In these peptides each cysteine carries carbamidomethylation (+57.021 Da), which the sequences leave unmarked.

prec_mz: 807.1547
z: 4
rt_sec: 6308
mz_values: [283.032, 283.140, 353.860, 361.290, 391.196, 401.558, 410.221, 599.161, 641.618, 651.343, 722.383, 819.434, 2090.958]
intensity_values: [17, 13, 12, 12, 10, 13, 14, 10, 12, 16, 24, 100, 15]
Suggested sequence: QAGAPLTVETTHHYLSLCAENIPAGATQFK (tentative, 60%)
Observed mass: 3224.590 Da
Annotated peaks:
y8++: 410.221
y6+: 651.343
y7+: 722.383
y8+: 819.434

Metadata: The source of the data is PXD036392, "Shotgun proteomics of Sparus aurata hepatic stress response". The sample comes from Sparus aurata. Conditions of this sample: material: liver; trial: net handling; time: 45 days. Proteins were cut into peptides with trypsin. The spectra were recorded on Q Exactive.